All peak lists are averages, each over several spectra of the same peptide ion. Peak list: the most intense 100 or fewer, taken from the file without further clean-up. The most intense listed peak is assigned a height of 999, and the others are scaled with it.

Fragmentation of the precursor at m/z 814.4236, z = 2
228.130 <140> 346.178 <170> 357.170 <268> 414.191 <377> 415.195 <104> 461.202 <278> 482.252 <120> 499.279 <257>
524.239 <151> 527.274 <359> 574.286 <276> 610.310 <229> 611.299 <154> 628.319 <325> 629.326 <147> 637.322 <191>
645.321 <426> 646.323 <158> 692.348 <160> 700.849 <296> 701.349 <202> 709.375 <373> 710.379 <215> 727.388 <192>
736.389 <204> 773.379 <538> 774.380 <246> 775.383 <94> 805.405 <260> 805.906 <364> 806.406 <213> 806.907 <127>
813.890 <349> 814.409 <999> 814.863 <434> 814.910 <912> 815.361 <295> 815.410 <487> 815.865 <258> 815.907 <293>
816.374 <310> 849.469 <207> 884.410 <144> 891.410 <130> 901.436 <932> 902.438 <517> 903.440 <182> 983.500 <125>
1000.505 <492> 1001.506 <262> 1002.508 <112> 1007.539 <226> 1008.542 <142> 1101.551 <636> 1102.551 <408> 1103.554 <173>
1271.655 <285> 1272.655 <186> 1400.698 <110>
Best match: NLEGLTVQQALDGNR
Probability: 99%
Close rivals: none in contention
Modified residues: none | Chemical formula: C67H114N22O25 | Intensity explained: 82%
Interpreted peaks:
346.18: y3 +GNR
461.20: y4 +D
574.29: y5 +L
645.32: y6 +A
773.38: y7 +Q
901.44: y8 +Q
1000.51: y9 +V
1101.55: y10 +T
1271.66: y12 +GL
1400.70: y13 +E
700.85: y13²⁺
228.13: b2 +NL
357.17: b3 +E
414.19: b4 +G
527.27: b5 +L
628.32: b6 +T
727.39: b7 +V
983.50: b9 +QQ
884.41: y8-NH3
610.31: b6-H2O
611.30: b6-NH3
709.38: b7-H2O
499.28: a5
805.41: p-H2O²⁺
814.41: p²⁺
415.20: b4 13C
629.33: b6 13C
646.32: y6 13C
701.35: y13²⁺ 13C
710.38: b7-H2O 13C
774.38: y7 13C
775.38: y7 13C2
805.91: p-H2O²⁺ 13C
806.41: p-H2O²⁺ 13C2
806.91: p-H2O²⁺ 13C3
814.91: p²⁺ 13C
815.41: p²⁺ 13C2
815.91: p²⁺ 13C3
902.44: y8 13C
903.44: y8 13C2
1001.51: y9 13C
1002.51: y9 13C2
1102.55: y10 13C
1103.55: y10 13C2
1272.66: y12 13C

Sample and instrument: In terms of species, the sample is from Zea mays. Spectra were acquired by CID fragmentation.